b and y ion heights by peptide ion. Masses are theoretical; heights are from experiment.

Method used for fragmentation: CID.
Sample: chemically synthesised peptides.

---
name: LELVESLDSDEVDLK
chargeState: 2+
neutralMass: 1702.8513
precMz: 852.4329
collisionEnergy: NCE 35
peakList:
- {mz: 243.13, intensity: 4, assignment: "b(2)"}
- {mz: 260.20, intensity: 6, assignment: "y(2)"}
- {mz: 356.22, intensity: 20, assignment: "b(3)"}
- {mz: 375.22, intensity: 16, assignment: "y(3)"}
- {mz: 455.29, intensity: 15, assignment: "b(4)"}
- {mz: 474.29, intensity: 9, assignment: "y(4)"}
- {mz: 517.26, intensity: 1, assignment: "y(9)^2+"}
- {mz: 560.77, intensity: 1, assignment: "y(10)^2+"}
- {mz: 584.33, intensity: 15, assignment: "b(5)"}
- {mz: 603.33, intensity: 10, assignment: "y(5)"}
- {mz: 625.29, intensity: 2, assignment: "y(11)^2+"}
- {mz: 671.36, intensity: 11, assignment: "b(6)"}
- {mz: 674.83, intensity: 2, assignment: "y(12)^2+"}
- {mz: 718.36, intensity: 17, assignment: "y(6)"}
- {mz: 731.37, intensity: 24, assignment: "y(13)^2+"}
- {mz: 784.45, intensity: 21, assignment: "b(7)"}
- {mz: 795.89, intensity: 2, assignment: "y(14)^2+"}
- {mz: 805.39, intensity: 37, assignment: "y(7)"}
- {mz: 899.47, intensity: 15, assignment: "b(8)"}
- {mz: 920.42, intensity: 100, assignment: "y(8)"}
- {mz: 986.50, intensity: 5, assignment: "b(9)"}
- {mz: 1033.50, intensity: 35, assignment: "y(9)"}
- {mz: 1101.53, intensity: 6, assignment: "b(10)"}
- {mz: 1120.54, intensity: 88, assignment: "y(10)"}
- {mz: 1230.57, intensity: 9, assignment: "b(11)"}
- {mz: 1249.58, intensity: 81, assignment: "y(11)"}
- {mz: 1329.64, intensity: 16, assignment: "b(12)"}
- {mz: 1348.65, intensity: 25, assignment: "y(12)"}
- {mz: 1444.67, intensity: 10, assignment: "b(13)"}
- {mz: 1461.73, intensity: 10, assignment: "y(13)"}
- {mz: 1557.75, intensity: 9, assignment: "b(14)"}
- {mz: 1590.77, intensity: 1, assignment: "y(14)"}

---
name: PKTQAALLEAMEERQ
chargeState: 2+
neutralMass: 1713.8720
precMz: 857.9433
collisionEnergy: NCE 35
peakList:
- {mz: 303.18, intensity: 7, assignment: "y(2)"}
- {mz: 327.20, intensity: 5, assignment: "b(3)"}
- {mz: 355.71, intensity: 1, assignment: "b(7)^2+"}
- {mz: 412.26, intensity: 1, assignment: "b(8)^2+"}
- {mz: 432.22, intensity: 25, assignment: "y(3)"}
- {mz: 455.26, intensity: 6, assignment: "b(4)"}
- {mz: 503.24, intensity: 2, assignment: "y(8)^2+"}
- {mz: 512.30, intensity: 2, assignment: "b(10)^2+"}
- {mz: 526.30, intensity: 14, assignment: "b(5)"}
- {mz: 561.26, intensity: 27, assignment: "y(4)"}
- {mz: 595.30, intensity: 3, assignment: "y(10)^2+"}
- {mz: 597.34, intensity: 33, assignment: "b(6)"}
- {mz: 642.34, intensity: 3, assignment: "b(12)^2+"}
- {mz: 692.30, intensity: 44, assignment: "y(5)"}
- {mz: 706.86, intensity: 4, assignment: "b(13)^2+"}
- {mz: 710.42, intensity: 49, assignment: "b(7)"}
- {mz: 745.37, intensity: 4, assignment: "y(13)^2+"}
- {mz: 763.34, intensity: 66, assignment: "y(6)"}
- {mz: 784.91, intensity: 91, assignment: "b(14)^2+"}
- {mz: 809.42, intensity: 35, assignment: "y(14)^2+"}
- {mz: 823.50, intensity: 69, assignment: "b(8)"}
- {mz: 892.38, intensity: 93, assignment: "y(7)"}
- {mz: 952.55, intensity: 42, assignment: "b(9)"}
- {mz: 1005.47, intensity: 100, assignment: "y(8)"}
- {mz: 1023.58, intensity: 31, assignment: "b(10)"}
- {mz: 1118.55, intensity: 75, assignment: "y(9)"}
- {mz: 1154.62, intensity: 23, assignment: "b(11)"}
- {mz: 1189.59, intensity: 74, assignment: "y(10)"}
- {mz: 1260.63, intensity: 48, assignment: "y(11)"}
- {mz: 1283.67, intensity: 25, assignment: "b(12)"}
- {mz: 1388.68, intensity: 27, assignment: "y(12)"}
- {mz: 1412.71, intensity: 11, assignment: "b(13)"}
- {mz: 1489.73, intensity: 52, assignment: "y(13)"}
- {mz: 1568.81, intensity: 4, assignment: "b(14)"}
- {mz: 1617.83, intensity: 1, assignment: "y(14)"}

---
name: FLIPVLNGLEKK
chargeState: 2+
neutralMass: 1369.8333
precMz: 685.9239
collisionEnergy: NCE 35
peakList:
- {mz: 261.16, intensity: 22, assignment: "b(2)"}
- {mz: 275.21, intensity: 3, assignment: "y(2)"}
- {mz: 374.24, intensity: 7, assignment: "b(3)"}
- {mz: 401.25, intensity: 1, assignment: "y(7)^2+"}
- {mz: 404.25, intensity: 1, assignment: "y(3)"}
- {mz: 450.78, intensity: 1, assignment: "y(8)^2+"}
- {mz: 471.30, intensity: 1, assignment: "b(4)"}
- {mz: 499.31, intensity: 37, assignment: "y(9)^2+"}
- {mz: 517.33, intensity: 1, assignment: "y(4)"}
- {mz: 555.85, intensity: 39, assignment: "y(10)^2+"}
- {mz: 570.36, intensity: 2, assignment: "b(5)"}
- {mz: 574.36, intensity: 4, assignment: "y(5)"}
- {mz: 612.39, intensity: 2, assignment: "y(11)^2+"}
- {mz: 612.87, intensity: 2, assignment: "b(11)^2+"}
- {mz: 688.40, intensity: 1, assignment: "y(6)"}
- {mz: 797.49, intensity: 2, assignment: "b(7)"}
- {mz: 801.48, intensity: 6, assignment: "y(7)"}
- {mz: 854.51, intensity: 1, assignment: "b(8)"}
- {mz: 900.55, intensity: 4, assignment: "y(8)"}
- {mz: 967.60, intensity: 2, assignment: "b(9)"}
- {mz: 997.60, intensity: 100, assignment: "y(9)"}
- {mz: 1096.64, intensity: 3, assignment: "b(10)"}
- {mz: 1110.69, intensity: 7, assignment: "y(10)"}
- {mz: 1223.77, intensity: 2, assignment: "y(11)"}
- {mz: 1224.74, intensity: 2, assignment: "b(11)"}

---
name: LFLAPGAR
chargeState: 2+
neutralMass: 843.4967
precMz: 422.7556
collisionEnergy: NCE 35
peakList:
- {mz: 175.12, intensity: 5, assignment: "y(1)"}
- {mz: 200.62, intensity: 1, assignment: "y(4)^2+"}
- {mz: 236.14, intensity: 1, assignment: "y(5)^2+"}
- {mz: 246.16, intensity: 2, assignment: "y(2)"}
- {mz: 261.16, intensity: 57, assignment: "b(2)"}
- {mz: 292.68, intensity: 9, assignment: "y(6)^2+"}
- {mz: 303.18, intensity: 1, assignment: "y(3)"}
- {mz: 366.21, intensity: 11, assignment: "y(7)^2+"}
- {mz: 374.24, intensity: 25, assignment: "b(3)"}
- {mz: 400.23, intensity: 53, assignment: "y(4)"}
- {mz: 445.28, intensity: 23, assignment: "b(4)"}
- {mz: 471.27, intensity: 32, assignment: "y(5)"}
- {mz: 542.33, intensity: 1, assignment: "b(5)"}
- {mz: 584.35, intensity: 100, assignment: "y(6)"}
- {mz: 599.36, intensity: 2, assignment: "b(6)"}
- {mz: 670.39, intensity: 2, assignment: "b(7)"}
- {mz: 731.42, intensity: 5, assignment: "y(7)"}

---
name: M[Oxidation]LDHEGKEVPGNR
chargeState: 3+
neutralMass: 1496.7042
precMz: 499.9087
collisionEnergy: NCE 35
peakList:
- {mz: 175.12, intensity: 1, assignment: "y(1)"}
- {mz: 222.12, intensity: 14, assignment: "y(4)^2+"}
- {mz: 257.11, intensity: 1, assignment: "b(4)^2+"}
- {mz: 261.13, intensity: 3, assignment: "b(2)"}
- {mz: 271.66, intensity: 2, assignment: "y(5)^2+"}
- {mz: 289.16, intensity: 1, assignment: "y(2)"}
- {mz: 321.63, intensity: 1, assignment: "b(5)^2+"}
- {mz: 336.18, intensity: 1, assignment: "y(6)^2+"}
- {mz: 346.18, intensity: 5, assignment: "y(3)"}
- {mz: 376.15, intensity: 3, assignment: "b(3)"}
- {mz: 400.22, intensity: 1, assignment: "y(7)^2+"}
- {mz: 414.19, intensity: 12, assignment: "b(7)^2+"}
- {mz: 428.74, intensity: 13, assignment: "y(8)^2+"}
- {mz: 443.24, intensity: 100, assignment: "y(4)"}
- {mz: 478.71, intensity: 65, assignment: "b(8)^2+"}
- {mz: 493.26, intensity: 1, assignment: "y(9)^2+"}
- {mz: 513.21, intensity: 1, assignment: "b(4)"}
- {mz: 528.24, intensity: 36, assignment: "b(9)^2+"}
- {mz: 542.30, intensity: 10, assignment: "y(5)"}
- {mz: 561.79, intensity: 10, assignment: "y(10)^2+"}
- {mz: 576.77, intensity: 2, assignment: "b(10)^2+"}
- {mz: 605.28, intensity: 1, assignment: "b(11)^2+"}
- {mz: 619.30, intensity: 16, assignment: "y(11)^2+"}
- {mz: 642.26, intensity: 7, assignment: "b(5)"}
- {mz: 662.30, intensity: 1, assignment: "b(12)^2+"}
- {mz: 671.35, intensity: 9, assignment: "y(6)"}
- {mz: 675.84, intensity: 4, assignment: "y(12)^2+"}
- {mz: 699.28, intensity: 4, assignment: "b(6)"}
- {mz: 799.44, intensity: 1, assignment: "y(7)"}
- {mz: 827.37, intensity: 5, assignment: "b(7)"}
- {mz: 856.46, intensity: 1, assignment: "y(8)"}
- {mz: 956.41, intensity: 1, assignment: "b(8)"}
- {mz: 985.51, intensity: 1, assignment: "y(9)"}
- {mz: 1055.48, intensity: 3, assignment: "b(9)"}

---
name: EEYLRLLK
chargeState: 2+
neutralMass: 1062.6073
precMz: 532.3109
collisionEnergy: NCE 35
peakList:
- {mz: 259.09, intensity: 17, assignment: "b(2)"}
- {mz: 260.20, intensity: 17, assignment: "y(2)"}
- {mz: 265.19, intensity: 1, assignment: "y(4)^2+"}
- {mz: 346.17, intensity: 1, assignment: "b(5)^2+"}
- {mz: 373.28, intensity: 14, assignment: "y(3)"}
- {mz: 402.72, intensity: 8, assignment: "b(6)^2+"}
- {mz: 403.27, intensity: 56, assignment: "y(6)^2+"}
- {mz: 422.16, intensity: 6, assignment: "b(3)"}
- {mz: 459.26, intensity: 17, assignment: "b(7)^2+"}
- {mz: 467.79, intensity: 47, assignment: "y(7)^2+"}
- {mz: 529.38, intensity: 1, assignment: "y(4)"}
- {mz: 535.24, intensity: 1, assignment: "b(4)"}
- {mz: 642.47, intensity: 35, assignment: "y(5)"}
- {mz: 691.34, intensity: 9, assignment: "b(5)"}
- {mz: 804.43, intensity: 30, assignment: "b(6)"}
- {mz: 805.53, intensity: 84, assignment: "y(6)"}
- {mz: 917.51, intensity: 100, assignment: "b(7)"}
- {mz: 934.57, intensity: 3, assignment: "y(7)"}

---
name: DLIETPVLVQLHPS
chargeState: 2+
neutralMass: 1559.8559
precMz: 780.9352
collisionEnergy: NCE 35
peakList:
- {mz: 229.12, intensity: 3, assignment: "b(2)"}
- {mz: 340.16, intensity: 8, assignment: "y(3)"}
- {mz: 342.20, intensity: 9, assignment: "b(3)"}
- {mz: 397.23, intensity: 3, assignment: "y(7)^2+"}
- {mz: 453.25, intensity: 7, assignment: "y(4)"}
- {mz: 471.24, intensity: 10, assignment: "b(4)"}
- {mz: 495.29, intensity: 3, assignment: "y(9)^2+"}
- {mz: 545.82, intensity: 5, assignment: "y(10)^2+"}
- {mz: 572.29, intensity: 31, assignment: "b(5)"}
- {mz: 581.30, intensity: 61, assignment: "y(5)"}
- {mz: 610.34, intensity: 4, assignment: "y(11)^2+"}
- {mz: 666.88, intensity: 21, assignment: "y(12)^2+"}
- {mz: 669.35, intensity: 5, assignment: "b(6)"}
- {mz: 680.37, intensity: 26, assignment: "y(6)"}
- {mz: 723.42, intensity: 12, assignment: "y(13)^2+"}
- {mz: 728.41, intensity: 20, assignment: "b(13)^2+"}
- {mz: 768.41, intensity: 15, assignment: "b(7)"}
- {mz: 793.46, intensity: 14, assignment: "y(7)"}
- {mz: 881.50, intensity: 15, assignment: "b(8)"}
- {mz: 892.53, intensity: 5, assignment: "y(8)"}
- {mz: 980.57, intensity: 50, assignment: "b(9)"}
- {mz: 989.58, intensity: 100, assignment: "y(9)"}
- {mz: 1090.63, intensity: 29, assignment: "y(10)"}
- {mz: 1108.62, intensity: 7, assignment: "b(10)"}
- {mz: 1219.67, intensity: 19, assignment: "y(11)"}
- {mz: 1221.71, intensity: 11, assignment: "b(11)"}
- {mz: 1332.75, intensity: 1, assignment: "y(12)"}
- {mz: 1358.77, intensity: 9, assignment: "b(12)"}

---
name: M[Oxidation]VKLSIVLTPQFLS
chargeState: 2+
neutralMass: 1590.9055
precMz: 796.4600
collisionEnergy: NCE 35
peakList:
- {mz: 247.11, intensity: 1, assignment: "b(2)"}
- {mz: 366.20, intensity: 2, assignment: "y(3)"}
- {mz: 375.21, intensity: 2, assignment: "b(3)"}
- {mz: 394.24, intensity: 1, assignment: "b(7)^2+"}
- {mz: 488.29, intensity: 2, assignment: "b(4)"}
- {mz: 494.26, intensity: 2, assignment: "y(4)"}
- {mz: 501.31, intensity: 1, assignment: "b(9)^2+"}
- {mz: 575.32, intensity: 3, assignment: "b(5)"}
- {mz: 591.31, intensity: 100, assignment: "y(5)"}
- {mz: 613.86, intensity: 3, assignment: "b(11)^2+"}
- {mz: 673.41, intensity: 8, assignment: "y(12)^2+"}
- {mz: 687.40, intensity: 53, assignment: "b(12)^2+"}
- {mz: 688.41, intensity: 32, assignment: "b(6)"}
- {mz: 692.36, intensity: 62, assignment: "y(6)"}
- {mz: 743.94, intensity: 59, assignment: "b(13)^2+"}
- {mz: 787.47, intensity: 77, assignment: "b(7)"}
- {mz: 805.45, intensity: 3, assignment: "y(7)"}
- {mz: 900.56, intensity: 60, assignment: "b(8)"}
- {mz: 904.51, intensity: 19, assignment: "y(8)"}
- {mz: 1001.61, intensity: 95, assignment: "b(9)"}
- {mz: 1017.60, intensity: 2, assignment: "y(9)"}
- {mz: 1098.66, intensity: 1, assignment: "b(10)"}
- {mz: 1104.63, intensity: 2, assignment: "y(10)"}
- {mz: 1217.71, intensity: 2, assignment: "y(11)"}
- {mz: 1226.72, intensity: 5, assignment: "b(11)"}
- {mz: 1345.81, intensity: 2, assignment: "y(12)"}
- {mz: 1373.79, intensity: 2, assignment: "b(12)"}
- {mz: 1444.88, intensity: 1, assignment: "y(13)"}

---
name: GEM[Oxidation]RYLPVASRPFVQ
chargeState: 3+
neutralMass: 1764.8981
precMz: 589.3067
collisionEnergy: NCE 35
peakList:
- {mz: 187.07, intensity: 1, assignment: "b(2)"}
- {mz: 246.14, intensity: 2, assignment: "y(2)"}
- {mz: 327.14, intensity: 1, assignment: "b(5)^2+"}
- {mz: 334.11, intensity: 1, assignment: "b(3)"}
- {mz: 367.20, intensity: 1, assignment: "y(6)^2+"}
- {mz: 383.68, intensity: 13, assignment: "b(6)^2+"}
- {mz: 393.21, intensity: 1, assignment: "y(3)"}
- {mz: 402.72, intensity: 2, assignment: "y(7)^2+"}
- {mz: 432.21, intensity: 8, assignment: "b(7)^2+"}
- {mz: 481.74, intensity: 32, assignment: "b(8)^2+"}
- {mz: 490.21, intensity: 15, assignment: "b(4)"}
- {mz: 490.27, intensity: 15, assignment: "y(4)"}
- {mz: 500.78, intensity: 32, assignment: "y(9)^2+"}
- {mz: 517.26, intensity: 27, assignment: "b(9)^2+"}
- {mz: 557.32, intensity: 1, assignment: "y(10)^2+"}
- {mz: 560.78, intensity: 10, assignment: "b(10)^2+"}
- {mz: 638.83, intensity: 48, assignment: "b(11)^2+"}
- {mz: 638.86, intensity: 48, assignment: "y(11)^2+"}
- {mz: 646.37, intensity: 4, assignment: "y(5)"}
- {mz: 653.27, intensity: 1, assignment: "b(5)"}
- {mz: 687.35, intensity: 1, assignment: "b(12)^2+"}
- {mz: 733.40, intensity: 16, assignment: "y(6)"}
- {mz: 760.89, intensity: 17, assignment: "b(13)^2+"}
- {mz: 766.36, intensity: 22, assignment: "b(6)"}
- {mz: 790.42, intensity: 1, assignment: "y(13)^2+"}
- {mz: 804.44, intensity: 18, assignment: "y(7)"}
- {mz: 810.42, intensity: 100, assignment: "b(14)^2+"}
- {mz: 854.95, intensity: 1, assignment: "y(14)^2+"}
- {mz: 903.50, intensity: 2, assignment: "y(8)"}
- {mz: 962.48, intensity: 2, assignment: "b(8)"}
- {mz: 1000.56, intensity: 9, assignment: "y(9)"}
- {mz: 1033.51, intensity: 1, assignment: "b(9)"}

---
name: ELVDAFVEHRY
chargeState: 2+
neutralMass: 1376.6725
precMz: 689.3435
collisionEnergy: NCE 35
peakList:
- {mz: 243.13, intensity: 15, assignment: "b(2)"}
- {mz: 338.18, intensity: 28, assignment: "y(2)"}
- {mz: 342.20, intensity: 4, assignment: "b(3)"}
- {mz: 352.18, intensity: 4, assignment: "y(5)^2+"}
- {mz: 425.71, intensity: 4, assignment: "y(6)^2+"}
- {mz: 457.23, intensity: 11, assignment: "b(4)"}
- {mz: 461.23, intensity: 53, assignment: "y(7)^2+"}
- {mz: 475.24, intensity: 81, assignment: "y(3)"}
- {mz: 518.75, intensity: 35, assignment: "y(8)^2+"}
- {mz: 520.76, intensity: 1, assignment: "b(9)^2+"}
- {mz: 528.27, intensity: 10, assignment: "b(5)"}
- {mz: 568.28, intensity: 84, assignment: "y(9)^2+"}
- {mz: 598.81, intensity: 90, assignment: "b(10)^2+"}
- {mz: 604.28, intensity: 100, assignment: "y(4)"}
- {mz: 624.82, intensity: 22, assignment: "y(10)^2+"}
- {mz: 675.33, intensity: 19, assignment: "b(6)"}
- {mz: 703.35, intensity: 75, assignment: "y(5)"}
- {mz: 774.40, intensity: 9, assignment: "b(7)"}
- {mz: 850.42, intensity: 85, assignment: "y(6)"}
- {mz: 903.45, intensity: 8, assignment: "b(8)"}
- {mz: 921.46, intensity: 70, assignment: "y(7)"}
- {mz: 1036.48, intensity: 62, assignment: "y(8)"}
- {mz: 1040.50, intensity: 13, assignment: "b(9)"}
- {mz: 1135.55, intensity: 21, assignment: "y(9)"}
- {mz: 1196.61, intensity: 1, assignment: "b(10)"}

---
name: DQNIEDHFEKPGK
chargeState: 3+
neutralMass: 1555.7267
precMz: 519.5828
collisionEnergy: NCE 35
peakList:
- {mz: 147.11, intensity: 1, assignment: "y(1)"}
- {mz: 151.10, intensity: 1, assignment: "y(3)^2+"}
- {mz: 204.13, intensity: 1, assignment: "y(2)"}
- {mz: 215.14, intensity: 1, assignment: "y(4)^2+"}
- {mz: 244.09, intensity: 10, assignment: "b(2)"}
- {mz: 301.19, intensity: 2, assignment: "y(3)"}
- {mz: 353.20, intensity: 1, assignment: "y(6)^2+"}
- {mz: 358.14, intensity: 4, assignment: "b(3)"}
- {mz: 421.73, intensity: 2, assignment: "y(7)^2+"}
- {mz: 426.68, intensity: 1, assignment: "b(7)^2+"}
- {mz: 429.28, intensity: 1, assignment: "y(4)"}
- {mz: 471.22, intensity: 4, assignment: "b(4)"}
- {mz: 479.24, intensity: 4, assignment: "y(8)^2+"}
- {mz: 500.21, intensity: 1, assignment: "b(8)^2+"}
- {mz: 543.76, intensity: 13, assignment: "y(9)^2+"}
- {mz: 558.32, intensity: 1, assignment: "y(5)"}
- {mz: 564.73, intensity: 1, assignment: "b(9)^2+"}
- {mz: 600.26, intensity: 13, assignment: "b(5)"}
- {mz: 600.31, intensity: 13, assignment: "y(10)^2+"}
- {mz: 628.78, intensity: 1, assignment: "b(10)^2+"}
- {mz: 657.33, intensity: 100, assignment: "y(11)^2+"}
- {mz: 677.31, intensity: 1, assignment: "b(11)^2+"}
- {mz: 705.39, intensity: 2, assignment: "y(6)"}
- {mz: 715.29, intensity: 6, assignment: "b(6)"}
- {mz: 842.45, intensity: 1, assignment: "y(7)"}
- {mz: 852.35, intensity: 1, assignment: "b(7)"}
- {mz: 957.48, intensity: 1, assignment: "y(8)"}
- {mz: 999.42, intensity: 1, assignment: "b(8)"}
- {mz: 1086.52, intensity: 1, assignment: "y(9)"}
- {mz: 1128.46, intensity: 1, assignment: "b(9)"}
- {mz: 1256.55, intensity: 1, assignment: "b(10)"}